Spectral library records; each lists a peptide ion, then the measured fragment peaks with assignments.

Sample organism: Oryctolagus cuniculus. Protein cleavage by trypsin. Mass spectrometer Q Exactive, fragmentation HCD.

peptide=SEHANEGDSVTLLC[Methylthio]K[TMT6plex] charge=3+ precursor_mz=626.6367
-----
1) 102.055 : 4 (immonium E)
2) 110.072 : 37 (immonium H)
3) 156.077 : 4
4) 159.113 : 11
5) 169.133 : 3
6) 183.113 : 5
7) 187.144 : 26 (int TL-CO)
8) 199.180 : 7
9) 203.067 : 3 (int DS)
10) 209.103 : 9 (int HA)
11) 215.139 : 6 (int TL)
12) 230.170 : 37 (intact tag)
13) 270.145 : 7 (int SVT-H2O)
14) 288.155 : 3 (int SVT)
15) 315.259 : 4
16) 323.146 : 3 (int HAN)
17) 336.129 : 8 (b3-H2O)
18) 343.254 : 3
19) 354.140 : 32 (b3)
20) 366.141 : 3
21) 376.275 : 42 (y1)
22) 397.182 : 4 (a4)
23) 420.659 : 4 (b8^2+)
24) 425.177 : 19 (b4)
25) 455.170 : 3 (b9-H2O^2+)
26) 524.271 : 4
27) 525.272 : 100 (y2)
28) 539.220 : 12 (b5)
29) 564.231 : 3 (b11^2+)
30) 624.238 : 4
31) 638.356 : 48 (y3)
32) 668.263 : 13 (b6)
33) 693.258 : 3
34) 725.283 : 4 (b7)
35) 751.441 : 10 (y4)
36) 840.310 : 12 (b8)
37) 852.489 : 7 (y5)
38) 909.332 : 15 (b9-H2O)
39) 927.344 : 15 (b9)
40) 1109.447 : 8 (b11-H2O)
-----
Match confidence: 0.99

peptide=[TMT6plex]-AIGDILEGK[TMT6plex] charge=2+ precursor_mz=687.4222
-----
1) 109.056 : 11
2) 110.071 : 15
3) 112.454 : 11
4) 143.755 : 12
5) 151.427 : 10
6) 159.858 : 10
7) 173.747 : 11
8) 174.612 : 10
9) 188.159 : 17
10) 214.963 : 12
11) 230.170 : 100 (intact tag)
12) 250.640 : 15
13) 273.212 : 27 (a1)
14) 301.207 : 60 (b1)
15) 307.585 : 15
16) 312.405 : 12
17) 414.290 : 15 (b2)
18) 433.296 : 49 (y2)
19) 516.956 : 11
20) 525.857 : 12
21) 562.340 : 27 (y3)
22) 586.339 : 83 (b4)
23) 675.422 : 25 (y4)
24) 699.424 : 21 (b5)
25) 703.300 : 13
26) 709.363 : 14
27) 786.638 : 12
28) 788.504 : 25 (y5)
29) 789.985 : 13
30) 790.065 : 18
31) 811.584 : 13
32) 941.539 : 18 (b7)
33) 960.552 : 29 (y7)
34) 1073.639 : 16 (y8)
35) 1092.553 : 14
36) 1164.538 : 13
37) 1216.713 : 34
38) 1219.712 : 23
-----
Match confidence: 0.99

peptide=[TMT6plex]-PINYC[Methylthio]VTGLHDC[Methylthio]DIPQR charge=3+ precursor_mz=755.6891
-----
1) 110.072 : 100 (immonium H)
2) 122.006 : 4
3) 122.009 : 20
4) 136.076 : 35 (immonium Y)
5) 175.119 : 23 (y1)
6) 226.118 : 6 (int PQ)
7) 230.170 : 28 (intact tag)
8) 251.150 : 4 (int LH)
9) 253.093 : 20 (int HD)
10) 286.150 : 7 (y2-NH3)
11) 366.177 : 7 (int LHD)
12) 380.057 : 4 (int DC[Methylthio]D)
13) 383.204 : 28 (y3-NH3)
14) 400.230 : 26 (y3)
15) 412.311 : 7 (a2)
16) 440.307 : 11 (b2)
17) 513.314 : 44 (y4)
18) 515.215 : 11 (y8^2+)
19) 517.118 : 11 (int HDC[Methylthio]D)
20) 554.350 : 40 (b3)
21) 628.341 : 6 (y5)
22) 630.200 : 5
23) 689.417 : 11 (a4)
24) 717.413 : 33 (b4)
25) 744.866 : 4 (b11^2+)
26) 777.336 : 20 (y6)
27) 786.433 : 4
28) 838.416 : 5 (a5)
29) 866.409 : 27 (b5)
30) 892.365 : 24 (y7)
31) 937.482 : 6 (a6)
32) 965.479 : 9 (b6)
33) 982.657 : 4
34) 1029.418 : 14 (y8)
35) 1066.522 : 9 (b7)
36) 1123.544 : 21 (b8)
37) 1199.523 : 6 (y10)
38) 1236.630 : 6 (b9)
39) 1300.580 : 6 (y11)
40) 2228.457 : 5
-----
Match confidence: 0.99

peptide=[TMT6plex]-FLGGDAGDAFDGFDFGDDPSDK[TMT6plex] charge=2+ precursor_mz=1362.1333
-----
1) 100.097 : 3
2) 120.081 : 7 (immonium F)
3) 156.123 : 2
4) 173.149 : 12
5) 186.153 : 11
6) 188.160 : 2
7) 228.327 : 2
8) 229.167 : 3
9) 230.170 : 100 (intact tag)
10) 300.119 : 2 (int DPS)
11) 330.270 : 5
12) 349.243 : 18 (a1)
13) 376.252 : 3
14) 376.275 : 57 (y1)
15) 377.238 : 39 (b1)
16) 462.329 : 6 (a2)
17) 490.322 : 19 (b2)
18) 491.298 : 10 (y2)
19) 520.271 : 5
20) 547.343 : 9 (b3)
21) 578.333 : 5 (y3)
22) 604.364 : 4 (b4)
23) 647.405 : 2
24) 657.375 : 5 (y4-H2O)
25) 674.383 : 2
26) 675.387 : 92 (y4)
27) 719.392 : 34 (b5)
28) 790.420 : 13 (b6)
29) 847.447 : 3 (b7)
30) 864.475 : 3
31) 905.438 : 2 (y6)
32) 962.476 : 27 (b8)
33) 1033.517 : 8 (b9)
34) 1109.527 : 6 (y8)
35) 1180.573 : 3 (b10)
36) 1295.611 : 12 (b11)
37) 1352.628 : 3 (b12)
38) 1428.645 : 6 (y11)
39) 1614.713 : 3 (b14)
40) 1615.724 : 3 (b14 isotope)
-----
Match confidence: 0.98